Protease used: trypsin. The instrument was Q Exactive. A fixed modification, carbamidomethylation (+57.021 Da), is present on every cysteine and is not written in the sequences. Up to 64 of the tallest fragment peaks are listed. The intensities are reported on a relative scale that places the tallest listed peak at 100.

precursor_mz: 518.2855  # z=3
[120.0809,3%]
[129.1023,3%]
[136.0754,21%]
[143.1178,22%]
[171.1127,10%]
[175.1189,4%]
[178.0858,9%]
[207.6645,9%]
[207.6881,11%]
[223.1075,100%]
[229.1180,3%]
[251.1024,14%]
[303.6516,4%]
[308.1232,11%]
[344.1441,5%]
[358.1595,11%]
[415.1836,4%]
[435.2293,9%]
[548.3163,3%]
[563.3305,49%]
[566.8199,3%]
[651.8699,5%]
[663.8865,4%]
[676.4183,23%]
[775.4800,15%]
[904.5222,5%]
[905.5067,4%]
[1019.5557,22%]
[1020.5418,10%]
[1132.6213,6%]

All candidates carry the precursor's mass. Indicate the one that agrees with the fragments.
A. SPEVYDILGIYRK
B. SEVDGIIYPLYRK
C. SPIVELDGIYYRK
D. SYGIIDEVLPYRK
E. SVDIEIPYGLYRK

The peptide is SYGIIDEVLPYRK (D).

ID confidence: very strong, 99%
Labelled peaks: {"y1-H2O": 129.1023, "imm Y": 136.0754, "int GI-CO": 143.1178, "int GI": 171.1127, "a2": 223.1075, "int ID": 229.1180, "b2": 251.1024, "b3": 308.1232, "int DEV": 344.1441, "int IDE": 358.1595, "y4": 563.3305, "y9^2": 566.8199, "y11^2": 651.8699, "y5": 676.4183, "y6": 775.4800, "y7": 904.5222, "y8": 1019.5557, "y9": 1132.6213}